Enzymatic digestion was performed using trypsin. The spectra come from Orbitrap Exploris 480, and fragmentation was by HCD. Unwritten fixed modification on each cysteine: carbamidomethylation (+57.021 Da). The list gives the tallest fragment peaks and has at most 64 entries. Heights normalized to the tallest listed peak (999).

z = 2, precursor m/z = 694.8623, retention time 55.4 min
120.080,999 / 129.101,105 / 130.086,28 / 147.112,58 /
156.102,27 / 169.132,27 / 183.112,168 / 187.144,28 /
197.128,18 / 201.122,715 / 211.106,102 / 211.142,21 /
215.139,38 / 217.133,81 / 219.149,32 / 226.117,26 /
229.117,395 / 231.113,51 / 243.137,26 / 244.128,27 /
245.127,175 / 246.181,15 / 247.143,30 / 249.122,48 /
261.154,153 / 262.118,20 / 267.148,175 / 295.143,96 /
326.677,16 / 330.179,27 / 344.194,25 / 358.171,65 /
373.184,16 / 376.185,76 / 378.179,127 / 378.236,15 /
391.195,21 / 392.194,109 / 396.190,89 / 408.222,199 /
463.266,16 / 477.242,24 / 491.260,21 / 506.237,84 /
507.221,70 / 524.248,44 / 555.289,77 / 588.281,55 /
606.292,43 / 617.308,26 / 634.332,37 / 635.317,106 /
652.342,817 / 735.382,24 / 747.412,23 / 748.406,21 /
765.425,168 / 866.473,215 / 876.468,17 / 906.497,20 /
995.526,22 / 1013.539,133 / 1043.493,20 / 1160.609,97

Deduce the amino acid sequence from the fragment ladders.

The precursor appears at m/z 694.8623 with charge 2+; its neutral mass is 1387.710 Da.

y ions: C-terminus first, starting mass water plus a proton (19.018):
y1 147.112: +128.094 = K
y2 261.154: +114.042 = N
y3 408.222: +147.068 = F
y4 555.289: +147.067 = F
y5 652.342: +97.053 = P
y6 765.425: +113.083 = L/I
y7 866.473: +101.048 = T
y8 1013.539: +147.066 = F
y9 1160.609: +147.070 = F
The whole peptide (MH+) lies 228.11 above the last y ion, matching a mass that would fit D + L/I, or E + V, or M + P

We read the b series from the N-terminus, starting from a proton (1.007):
b2 229.117: +228.110 = a mass that would fit D + L/I, or E + V, or M + P
b3 376.185: +147.068 = F

From these steps alone: [228.110]FFTLPFFNK. I and L are not distinguished.

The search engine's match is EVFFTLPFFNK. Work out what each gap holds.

228.110 Da is EV, whose residues add up to 228.111.
The peptide's calculated mass is 1387.718 Da.

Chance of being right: 99%
Marked peaks:
120.080,imm(F)
129.101,y1-H2O
130.086,y1-NH3
147.112,y1
187.144,TL-CO internal
197.128,TL-H2O internal
201.122,a2
211.106,b2-H2O
211.142,LP internal
215.139,TL internal
217.133,PF-CO internal
219.149,VF-CO internal
229.117,b2
231.113,FT-H2O internal
244.128,y2-NH3
245.127,PF internal
247.143,VF internal
249.122,FT internal
261.154,y2
262.118,FN internal
267.148,FF-CO internal
295.143,FF internal
326.677,y5²⁺
358.171,b3-H2O
376.185,b3
378.179,FFT-H2O internal
391.195,y3-NH3
392.194,PFF internal
396.190,FFT internal
408.222,y3
506.237,PFFN internal
555.289,y4
606.292,b5-H2O
635.317,y5-NH3
652.342,y5
765.425,y6
866.473,y7
995.526,y8-H2O
1013.539,y8
1160.609,y9